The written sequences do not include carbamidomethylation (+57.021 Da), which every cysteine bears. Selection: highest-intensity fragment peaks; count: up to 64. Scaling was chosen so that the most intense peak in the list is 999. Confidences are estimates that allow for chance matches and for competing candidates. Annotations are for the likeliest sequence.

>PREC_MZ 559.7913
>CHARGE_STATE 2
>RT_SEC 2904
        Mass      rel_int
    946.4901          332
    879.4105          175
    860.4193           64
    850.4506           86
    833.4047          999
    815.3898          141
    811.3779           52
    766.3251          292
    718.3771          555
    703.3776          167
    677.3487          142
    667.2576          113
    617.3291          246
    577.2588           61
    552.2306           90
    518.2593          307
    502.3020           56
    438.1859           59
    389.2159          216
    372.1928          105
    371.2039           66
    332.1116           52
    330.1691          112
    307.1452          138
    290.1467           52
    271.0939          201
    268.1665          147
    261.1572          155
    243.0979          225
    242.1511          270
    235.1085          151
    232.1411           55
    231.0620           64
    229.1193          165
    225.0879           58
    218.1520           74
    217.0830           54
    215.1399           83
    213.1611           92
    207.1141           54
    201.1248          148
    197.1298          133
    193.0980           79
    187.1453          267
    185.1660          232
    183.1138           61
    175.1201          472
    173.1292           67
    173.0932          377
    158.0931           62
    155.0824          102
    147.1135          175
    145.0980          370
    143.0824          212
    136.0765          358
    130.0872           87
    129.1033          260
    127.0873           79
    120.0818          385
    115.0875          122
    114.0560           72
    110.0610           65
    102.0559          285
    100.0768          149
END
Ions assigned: y1 at 175.1201, y2 at 290.1467, y3 at 389.2159, y4 at 518.2593, y5 at 617.3291, y6 at 718.3771, y7 at 833.4047, y8 at 946.4901, b2 at 173.0932, y1-NH3 at 158.0931, y3-H2O at 371.2039, y3-NH3 at 372.1928, y7-H2O at 815.3898, b2-H2O at 155.0824, b3-H2O at 268.1665, a2 at 145.0980, internal TV-CO at 173.1292, internal TV-H2O at 183.1138, internal TI-CO at 187.1453, internal TI-H2O at 197.1298, internal TV at 201.1248, internal TI at 215.1399, internal DT at 217.0830, internal ID at 229.1193, internal TID at 330.1691, imm E at 102.0559
Interpretation: ATIDTVEVDR
How sure: near certain
Modifications: none
Protein's organism: Candida albicans
Probably mixed in: AAVIVDNMCK, 2+, precursor 560.78. Ions: b2 at 143.0824, y1 at 147.1135, b3 at 242.1511, y2 at 307.1452, y3 at 438.1859, y4 at 552.2306, y5 at 667.2576, y6 at 766.3251, y7 at 879.4105

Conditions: The sample material stems from Candida albicans. The sample: material: isolated mitochondria; extract: FASP trypsin digest. Digestion of the proteins employed trypsin. For these measurements the instrument was LTQ Orbitrap Elite and fragmentation was done by HCD.